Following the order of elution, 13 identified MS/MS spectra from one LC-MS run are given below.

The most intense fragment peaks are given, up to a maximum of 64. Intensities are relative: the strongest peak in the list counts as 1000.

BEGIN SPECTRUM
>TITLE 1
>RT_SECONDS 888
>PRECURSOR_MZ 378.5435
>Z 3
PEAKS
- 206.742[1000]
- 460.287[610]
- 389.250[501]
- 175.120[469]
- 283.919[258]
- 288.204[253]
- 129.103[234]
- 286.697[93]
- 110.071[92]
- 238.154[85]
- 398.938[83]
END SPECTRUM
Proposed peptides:
* KVSETEATIR 90%
Modifications: none | Formula: C47H84N14O18 | Calculated monoisotopic mass: 1132.6088 Da | Protein: Tungsten-containing aldehyde ferredoxin oxidoreductase (aor, Q51739) | Measured neutral mass: 1132.609 Da | Stretches of unproven order: K1-E6
Peak identities:
- 175.120: y1
- 288.204: y2
- 389.250: y3
- 460.287: y4

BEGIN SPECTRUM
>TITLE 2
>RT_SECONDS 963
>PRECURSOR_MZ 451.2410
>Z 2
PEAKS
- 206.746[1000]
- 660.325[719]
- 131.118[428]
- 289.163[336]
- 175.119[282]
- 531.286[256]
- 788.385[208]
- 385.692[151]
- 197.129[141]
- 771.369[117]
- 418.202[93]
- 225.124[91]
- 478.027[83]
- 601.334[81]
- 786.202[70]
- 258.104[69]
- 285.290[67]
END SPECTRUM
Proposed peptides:
* IQELENR 99%
Modifications: none | Formula: C37H64N12O14 | Calculated monoisotopic mass: 900.4665 Da | Measured neutral mass: 900.467 Da | Stretches of unproven order: none
Peak identities:
- 175.119: y1
- 225.124: b2-NH3
- 289.163: y2
- 385.692: y6-H2O++
- 418.202: y3
- 531.286: y4
- 660.325: y5
- 771.369: y6-NH3
- 788.385: y6

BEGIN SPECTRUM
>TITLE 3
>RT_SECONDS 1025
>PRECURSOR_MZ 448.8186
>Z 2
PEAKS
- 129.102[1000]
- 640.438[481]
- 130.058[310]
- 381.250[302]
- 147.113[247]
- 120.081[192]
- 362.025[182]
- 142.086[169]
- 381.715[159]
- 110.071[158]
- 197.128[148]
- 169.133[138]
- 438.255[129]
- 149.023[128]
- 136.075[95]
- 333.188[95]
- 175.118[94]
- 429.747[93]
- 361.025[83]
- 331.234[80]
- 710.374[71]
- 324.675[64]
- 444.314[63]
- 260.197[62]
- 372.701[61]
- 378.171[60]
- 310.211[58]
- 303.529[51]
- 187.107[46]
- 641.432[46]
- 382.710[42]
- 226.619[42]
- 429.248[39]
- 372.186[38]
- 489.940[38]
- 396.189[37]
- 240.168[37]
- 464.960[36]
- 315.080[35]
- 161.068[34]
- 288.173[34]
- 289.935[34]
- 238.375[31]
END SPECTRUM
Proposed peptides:
* KKPVIALK 99%
Modifications: none | Formula: C43H81N11O9 | Calculated monoisotopic mass: 895.6219 Da | Protein: Acetate--CoA ligase [ADP-forming] II subunit alpha (acdAII, Q8U3D6) | Measured neutral mass: 895.623 Da | Stretches of unproven order: P3-V4
Peak identities:
- 129.102: y1-H2O
- 147.113: y1
- 240.168: b2-NH3
- 260.197: y2
- 331.234: y3
- 444.314: y4
- 640.438: y6

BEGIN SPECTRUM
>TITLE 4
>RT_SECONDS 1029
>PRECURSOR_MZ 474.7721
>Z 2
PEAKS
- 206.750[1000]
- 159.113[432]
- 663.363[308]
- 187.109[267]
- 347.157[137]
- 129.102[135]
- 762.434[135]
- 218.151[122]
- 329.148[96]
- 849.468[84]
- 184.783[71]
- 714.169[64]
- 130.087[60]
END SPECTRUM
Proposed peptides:
* VSVSSTAVAK 90%
Modifications: none | Formula: C40H73N11O15 | Calculated monoisotopic mass: 947.5288 Da | Protein: Transcriptional regulator (PFDSM3638_00400, A0A5C0XM42) | Measured neutral mass: 947.530 Da | Stretches of unproven order: S4-V8, A9-K10
Peak identities:
- 129.102: y1-H2O
- 130.087: y1-NH3
- 159.113: a2
- 187.109: b2
- 218.151: y2
- 347.157: SSTA internal
- 663.363: y7
- 762.434: y8
- 849.468: y9

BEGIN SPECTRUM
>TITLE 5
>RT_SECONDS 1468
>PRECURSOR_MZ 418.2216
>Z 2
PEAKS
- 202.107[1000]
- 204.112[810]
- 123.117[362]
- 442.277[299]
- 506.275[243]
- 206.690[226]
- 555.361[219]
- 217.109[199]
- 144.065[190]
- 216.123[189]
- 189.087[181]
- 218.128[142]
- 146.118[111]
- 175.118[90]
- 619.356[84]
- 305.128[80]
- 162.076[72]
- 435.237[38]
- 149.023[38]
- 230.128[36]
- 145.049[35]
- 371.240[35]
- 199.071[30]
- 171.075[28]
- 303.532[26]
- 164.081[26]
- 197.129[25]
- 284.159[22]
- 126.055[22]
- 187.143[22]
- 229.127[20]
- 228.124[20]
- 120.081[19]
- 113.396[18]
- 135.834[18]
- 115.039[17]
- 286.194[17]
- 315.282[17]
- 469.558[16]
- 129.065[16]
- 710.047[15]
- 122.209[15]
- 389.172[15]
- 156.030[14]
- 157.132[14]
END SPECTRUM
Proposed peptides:
* DTLAM[Oxidation]LR 90%
Modifications: oxidation on M5 | Formula: C34H62N10O12S | Calculated monoisotopic mass: 834.4269 Da | Protein: Large ribosomal subunit protein uL30 (rpl30, Q9HH78) | Measured neutral mass: 834.429 Da | Stretches of unproven order: D1-T2, M5-L6
Peak identities:
- 175.118: y1
- 189.087: a2
- 199.071: b2-H2O
- 371.240: y3-CH4SO
- 435.237: y3
- 442.277: y4-CH4SO
- 506.275: y4
- 555.361: y5-CH4SO
- 619.356: y5

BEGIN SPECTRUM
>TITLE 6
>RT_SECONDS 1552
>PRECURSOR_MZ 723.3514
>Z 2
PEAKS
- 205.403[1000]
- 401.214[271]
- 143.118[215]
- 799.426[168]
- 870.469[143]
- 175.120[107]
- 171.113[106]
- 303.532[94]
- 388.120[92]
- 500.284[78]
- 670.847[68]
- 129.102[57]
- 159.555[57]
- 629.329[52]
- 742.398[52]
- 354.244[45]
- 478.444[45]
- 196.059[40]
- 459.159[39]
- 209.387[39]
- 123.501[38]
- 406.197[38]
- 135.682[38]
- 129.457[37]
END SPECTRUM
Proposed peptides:
* AVEEM[Oxidation]AGIEVPER 99%
Modifications: oxidation on M5 | Formula: C60H100N16O23S | Calculated monoisotopic mass: 1444.6868 Da | Protein: Membrane-bound hydrogenase subunit alpha (mbhL, Q8U0Z6) | Measured neutral mass: 1444.688 Da | Stretches of unproven order: A1-V2, E3-M5, P11-E12
Peak identities:
- 143.118: a2
- 171.113: b2
- 175.120: y1
- 401.214: y3
- 500.284: y4
- 629.329: y5
- 742.398: y6
- 799.426: y7
- 870.469: y8

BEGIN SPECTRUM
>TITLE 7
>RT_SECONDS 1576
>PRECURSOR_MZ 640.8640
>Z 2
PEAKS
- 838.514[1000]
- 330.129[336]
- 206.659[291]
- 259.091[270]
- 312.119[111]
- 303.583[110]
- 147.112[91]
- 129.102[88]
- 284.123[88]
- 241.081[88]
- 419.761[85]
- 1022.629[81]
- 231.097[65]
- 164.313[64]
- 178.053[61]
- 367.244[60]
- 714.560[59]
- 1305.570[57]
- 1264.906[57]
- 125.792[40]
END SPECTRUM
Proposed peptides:
* EEAIPIRPEVK 90%
Modifications: none | Formula: C57H97N15O18 | Calculated monoisotopic mass: 1279.7136 Da | Measured neutral mass: 1279.713 Da | Stretches of unproven order: P5-V10
Peak identities:
- 129.102: y1-H2O
- 147.112: y1
- 231.097: a2
- 241.081: b2-H2O
- 259.091: b2
- 312.119: b3-H2O
- 330.129: b3
- 367.244: PIR internal
- 419.761: y7++
- 838.514: y7
- 1022.629: y9

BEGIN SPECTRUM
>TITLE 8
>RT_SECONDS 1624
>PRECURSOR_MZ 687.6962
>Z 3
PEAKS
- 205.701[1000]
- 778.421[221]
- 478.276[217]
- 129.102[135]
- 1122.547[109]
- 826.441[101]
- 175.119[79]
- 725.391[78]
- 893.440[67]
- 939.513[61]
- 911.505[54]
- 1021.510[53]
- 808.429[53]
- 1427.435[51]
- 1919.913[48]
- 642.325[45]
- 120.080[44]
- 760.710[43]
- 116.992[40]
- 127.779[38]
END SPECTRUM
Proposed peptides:
* IDRAPATTITQDGKDFGVR 90%
Modifications: none | Formula: C88H145N27O30 | Calculated monoisotopic mass: 2060.0651 Da | Protein: Glutaredoxin-like protein (PF0094, E7FHW3) | Measured neutral mass: 2060.067 Da | Stretches of unproven order: I1-T7, G13-D15, F16-V18
Peak identities:
- 120.080: imm. F
- 175.119: y1
- 478.276: y4
- 642.325: b12++
- 725.391: b7
- 778.421: y7
- 808.429: b8-H2O
- 826.441: b8
- 893.440: y8
- 939.513: b9
- 1021.510: y9
- 1122.547: y10

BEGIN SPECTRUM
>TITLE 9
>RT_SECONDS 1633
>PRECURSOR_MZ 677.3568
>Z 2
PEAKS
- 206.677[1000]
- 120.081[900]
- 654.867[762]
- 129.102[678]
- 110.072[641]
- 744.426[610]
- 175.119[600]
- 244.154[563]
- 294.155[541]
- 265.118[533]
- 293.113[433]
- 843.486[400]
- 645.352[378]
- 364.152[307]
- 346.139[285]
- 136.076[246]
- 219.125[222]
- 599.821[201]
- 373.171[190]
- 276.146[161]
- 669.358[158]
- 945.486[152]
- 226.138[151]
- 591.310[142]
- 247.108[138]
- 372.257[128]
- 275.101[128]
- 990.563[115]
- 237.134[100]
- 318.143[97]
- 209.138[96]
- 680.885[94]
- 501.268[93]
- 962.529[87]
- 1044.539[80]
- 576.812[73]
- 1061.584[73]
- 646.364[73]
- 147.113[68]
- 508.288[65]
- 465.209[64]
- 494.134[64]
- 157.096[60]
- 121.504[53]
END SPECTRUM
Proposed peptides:
* EYAFVVGTDKPK 99%
Modifications: none | Formula: C63H96N14O19 | Calculated monoisotopic mass: 1352.6976 Da | Protein: Small ribosomal subunit protein eS4 (rps4e, Q8U011) | Measured neutral mass: 1352.699 Da | Stretches of unproven order: E1-Y2, G7-D9, K10-P11
Peak identities:
- 120.081: imm. F
- 129.102: y1-H2O
- 136.076: imm. Y
- 147.113: y1
- 265.118: a2
- 275.101: b2-H2O
- 293.113: b2
- 346.139: b3-H2O
- 364.152: b3
- 372.257: y3
- 373.171: VGTD internal
- 645.352: y6
- 744.426: y7
- 843.486: y8
- 990.563: y9
- 1061.584: y10

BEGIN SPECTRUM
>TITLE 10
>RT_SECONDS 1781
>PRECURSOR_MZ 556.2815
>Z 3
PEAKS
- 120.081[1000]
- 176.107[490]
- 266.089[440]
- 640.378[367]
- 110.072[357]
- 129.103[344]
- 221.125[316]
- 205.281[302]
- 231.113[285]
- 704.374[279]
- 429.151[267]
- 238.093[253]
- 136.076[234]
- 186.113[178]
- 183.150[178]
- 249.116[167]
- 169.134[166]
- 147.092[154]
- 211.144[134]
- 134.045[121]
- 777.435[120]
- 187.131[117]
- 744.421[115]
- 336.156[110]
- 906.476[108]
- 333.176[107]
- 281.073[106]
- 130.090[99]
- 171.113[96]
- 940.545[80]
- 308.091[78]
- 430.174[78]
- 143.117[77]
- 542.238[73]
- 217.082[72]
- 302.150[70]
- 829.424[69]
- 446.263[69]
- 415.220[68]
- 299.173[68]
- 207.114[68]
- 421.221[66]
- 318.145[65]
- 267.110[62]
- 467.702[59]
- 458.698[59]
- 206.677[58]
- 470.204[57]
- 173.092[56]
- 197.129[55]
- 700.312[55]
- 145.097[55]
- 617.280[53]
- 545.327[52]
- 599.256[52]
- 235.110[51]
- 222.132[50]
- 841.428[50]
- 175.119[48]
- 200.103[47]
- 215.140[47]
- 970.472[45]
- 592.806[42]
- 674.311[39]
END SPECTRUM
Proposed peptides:
* FTAYTIEHPITM[Oxidation]AR 90%
Modifications: oxidation on M12 | Formula: C75H115N19O22S | Calculated monoisotopic mass: 1665.8185 Da | Protein: DNA-directed RNA polymerase subunit Rpo11 (rpo11, Q8U4N1) | Measured neutral mass: 1665.823 Da | Stretches of unproven order: F1-Y4, T5-I6, P9-A13
Peak identities:
- 110.072: imm. H
- 120.081: imm. F
- 136.076: imm. Y
- 175.119: y1
- 221.125: a2
- 231.113: b2-H2O
- 302.150: b3-H2O
- 318.145: TAY-H2O internal
- 336.156: TAY internal
- 421.221: y7++
- 592.806: y10++
- 640.378: y6-CH4SO
- 704.374: y6
- 777.435: y7-CH4SO
- 841.428: y7
- 906.476: y8-CH4SO
- 970.472: y8

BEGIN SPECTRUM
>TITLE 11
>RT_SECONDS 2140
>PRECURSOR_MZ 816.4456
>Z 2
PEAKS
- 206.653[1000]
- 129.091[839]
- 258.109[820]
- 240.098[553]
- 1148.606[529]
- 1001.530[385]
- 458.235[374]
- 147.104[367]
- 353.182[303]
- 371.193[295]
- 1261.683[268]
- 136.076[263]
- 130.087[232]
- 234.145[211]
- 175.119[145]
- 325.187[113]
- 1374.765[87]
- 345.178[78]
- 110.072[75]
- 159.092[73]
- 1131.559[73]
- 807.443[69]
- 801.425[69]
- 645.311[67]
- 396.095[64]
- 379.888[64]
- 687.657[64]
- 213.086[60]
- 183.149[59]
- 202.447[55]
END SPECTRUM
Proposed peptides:
* EQLLFSLRPANESK 99%
Modifications: none | Formula: C72H118N20O23 | Calculated monoisotopic mass: 1630.8679 Da | Protein: Vitamin B12-dependent ribonucleoside-diphosphate reductase (rnr, E7FHX6) | Measured neutral mass: 1630.877 Da | Stretches of unproven order: E1-Q2, S6-L7, P9-E12, S13-K14
Peak identities:
- 130.087: y1-NH3
- 234.145: y2
- 240.098: b2-H2O
- 258.109: b2
- 345.178: y3-H2O
- 353.182: b3-H2O
- 371.193: b3
- 645.311: y6
- 801.425: y7
- 807.443: precursor-H2O++
- 1001.530: y9
- 1131.559: y10-NH3
- 1148.606: y10
- 1261.683: y11
- 1374.765: y12

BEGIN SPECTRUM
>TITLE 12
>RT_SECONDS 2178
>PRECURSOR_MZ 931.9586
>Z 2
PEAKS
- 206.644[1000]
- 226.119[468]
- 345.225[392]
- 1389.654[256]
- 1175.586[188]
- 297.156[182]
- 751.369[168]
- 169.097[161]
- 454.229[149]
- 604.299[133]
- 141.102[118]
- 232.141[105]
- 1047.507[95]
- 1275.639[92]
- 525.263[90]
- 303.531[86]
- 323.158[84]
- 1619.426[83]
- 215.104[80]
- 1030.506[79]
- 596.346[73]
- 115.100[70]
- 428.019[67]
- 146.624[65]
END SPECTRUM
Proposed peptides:
* APQIDVQNM[Oxidation]VFSGDIGR 90%
Modifications: oxidation on M9 | Formula: C79H127N23O27S | Calculated monoisotopic mass: 1861.8992 Da | Protein: TATA-box-binding protein (tbp, P62000) | Measured neutral mass: 1861.903 Da | Stretches of unproven order: A1-P2, I4-D5, V6-V10, S12-D14, G16-R17
Peak identities:
- 141.102: a2
- 169.097: b2
- 232.141: y2
- 297.156: b3
- 345.225: y3
- 454.229: PQID internal
- 525.263: b5
- 604.299: y6
- 751.369: y7
- 1175.586: y11-CH4SO

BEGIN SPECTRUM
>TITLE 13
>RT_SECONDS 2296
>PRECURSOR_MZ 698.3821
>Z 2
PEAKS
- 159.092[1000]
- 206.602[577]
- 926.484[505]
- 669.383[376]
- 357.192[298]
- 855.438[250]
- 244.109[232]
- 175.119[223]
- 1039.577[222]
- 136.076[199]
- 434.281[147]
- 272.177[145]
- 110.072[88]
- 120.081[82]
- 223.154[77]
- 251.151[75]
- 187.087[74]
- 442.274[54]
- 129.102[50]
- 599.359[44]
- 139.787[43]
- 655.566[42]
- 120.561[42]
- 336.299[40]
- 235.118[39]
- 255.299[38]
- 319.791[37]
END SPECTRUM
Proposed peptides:
* LGWIAGEPHFIR 90%
Modifications: none | Formula: C67H98N18O15 | Calculated monoisotopic mass: 1394.7459 Da | Protein: Aspartate aminotransferase (PF0121, Q8U4G7) | Measured neutral mass: 1394.750 Da | Stretches of unproven order: L1-W3, A5-E7, P8-I11
Peak identities:
- 110.072: imm. H
- 120.081: imm. F
- 159.092: imm. W
- 175.119: y1
- 235.118: PH internal
- 244.109: GW internal
- 357.192: b3
- 669.383: y5
- 926.484: y8
- 1039.577: y9

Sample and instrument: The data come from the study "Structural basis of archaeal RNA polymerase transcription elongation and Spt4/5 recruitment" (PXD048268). Source species: Pyrococcus furiosus. Sample conditions: material: His-tag affinity eluate from cell lysate; genotype: His-tagged rpoD (RNA polymerase subunit D); treatment: pulldown bait: His-tagged RNA polymerase; time: 12 hours growth; medium: half-strength SME with yeast extract, peptone, pyruvate; setting: 95 °C, anaerobic. The protease used was trypsin. The instrument in this experiment was Q Exactive HF.